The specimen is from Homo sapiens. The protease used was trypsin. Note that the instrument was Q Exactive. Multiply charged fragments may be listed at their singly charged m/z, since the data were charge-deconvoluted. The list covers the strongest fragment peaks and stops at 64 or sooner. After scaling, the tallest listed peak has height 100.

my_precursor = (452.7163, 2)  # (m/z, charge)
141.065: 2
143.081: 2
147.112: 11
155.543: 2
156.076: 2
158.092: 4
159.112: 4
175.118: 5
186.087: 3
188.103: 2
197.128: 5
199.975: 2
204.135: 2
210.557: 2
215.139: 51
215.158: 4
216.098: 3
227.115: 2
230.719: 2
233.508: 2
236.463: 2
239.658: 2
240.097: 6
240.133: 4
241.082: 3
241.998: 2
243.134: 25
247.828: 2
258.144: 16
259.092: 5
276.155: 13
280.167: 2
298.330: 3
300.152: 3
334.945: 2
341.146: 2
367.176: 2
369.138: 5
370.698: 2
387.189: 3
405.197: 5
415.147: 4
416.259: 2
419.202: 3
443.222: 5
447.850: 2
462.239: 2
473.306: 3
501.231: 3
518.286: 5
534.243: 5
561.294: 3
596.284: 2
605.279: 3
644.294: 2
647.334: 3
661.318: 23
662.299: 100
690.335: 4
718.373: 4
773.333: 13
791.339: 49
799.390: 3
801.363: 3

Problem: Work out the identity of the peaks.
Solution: 147.112 (y1), 215.139 (a2), 241.082 (internal EE-H2O), 243.134 (b2), 258.144 (y2-H2O), 259.092 (internal EE), 276.155 (y2), 300.152 (b3), 387.189 (y3-H2O), 405.197 (y3), 534.243 (y4), 605.279 (y5), 644.294 (y6-H2O), 662.299 (y6), 773.333 (y7-H2O), 791.339 (y7)

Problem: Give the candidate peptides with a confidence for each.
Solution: LEGAEEEK
Estimated confidence: confident, 99%
Competing matches: none close

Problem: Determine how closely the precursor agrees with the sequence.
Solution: theoretical_mz=452.7165; error=-0.5 ppm.

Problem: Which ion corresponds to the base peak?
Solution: m/z 662.299 is due to y6, that is, the last 6 residues (GAEEEK), charge 1+.

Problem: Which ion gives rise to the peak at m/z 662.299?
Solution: m/z: 662.299 | Ion: y6 | Description: the last 6 residues (GAEEEK), charge 1+